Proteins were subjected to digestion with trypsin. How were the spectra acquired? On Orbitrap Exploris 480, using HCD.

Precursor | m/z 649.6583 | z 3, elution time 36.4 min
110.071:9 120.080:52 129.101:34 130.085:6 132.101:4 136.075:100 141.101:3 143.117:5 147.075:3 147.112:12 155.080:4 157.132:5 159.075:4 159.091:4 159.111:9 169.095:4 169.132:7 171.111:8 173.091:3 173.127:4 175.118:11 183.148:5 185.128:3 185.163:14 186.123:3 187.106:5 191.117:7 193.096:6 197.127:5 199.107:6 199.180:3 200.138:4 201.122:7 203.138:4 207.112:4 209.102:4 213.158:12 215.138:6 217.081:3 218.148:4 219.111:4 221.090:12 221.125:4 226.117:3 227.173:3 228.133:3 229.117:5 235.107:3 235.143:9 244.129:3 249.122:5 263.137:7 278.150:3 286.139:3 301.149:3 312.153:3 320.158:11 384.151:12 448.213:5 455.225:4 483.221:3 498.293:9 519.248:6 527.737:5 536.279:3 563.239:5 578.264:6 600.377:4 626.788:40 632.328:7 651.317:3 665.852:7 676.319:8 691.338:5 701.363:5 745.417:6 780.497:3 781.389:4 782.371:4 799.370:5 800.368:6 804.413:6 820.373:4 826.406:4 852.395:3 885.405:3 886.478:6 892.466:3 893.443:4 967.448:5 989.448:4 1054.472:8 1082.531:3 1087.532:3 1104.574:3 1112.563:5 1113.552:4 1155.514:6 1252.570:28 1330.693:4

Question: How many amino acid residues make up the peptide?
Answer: The peptide is 17 residues long.

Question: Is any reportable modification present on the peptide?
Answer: No, nothing to report.

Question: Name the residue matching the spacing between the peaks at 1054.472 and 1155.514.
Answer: A residue mass of 101.048, that of threonine (T), matches the observed gap of 101.042.

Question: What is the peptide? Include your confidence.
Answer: YGYVIVPTSFEKDESGR
Estimated confidence: secure

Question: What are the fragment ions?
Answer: immonium F at 120.08; immonium Y at 136.08; internal VP-CO at 169.13; internal PT-CO at 171.11; y1 at 175.12; internal VI-CO at 185.16; a2 at 193.10; internal VP at 197.13; internal PT at 199.11; internal SF-CO at 207.11; internal VI at 213.16; internal ES at 217.08; b2 at 221.09; internal SF at 235.11; internal YV-CO at 235.14; internal KD at 244.13; internal YV at 263.14; internal PTS at 286.14; internal GYV at 320.16; b3 at 384.15; y4 at 448.21; a4 at 455.23; b4 at 483.22; y9(2+) at 527.74; y5 at 563.24; y10(2+) at 578.26; y11(2+) at 626.79; y12(2+) at 676.32; y6 at 691.34; y7 at 820.37; y8 at 967.45; y9 at 1054.47; y10 at 1155.51; y11 at 1252.57

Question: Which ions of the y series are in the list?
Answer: y1, y4, y5, y6, y7, y8, y9, y10, y11 and y12.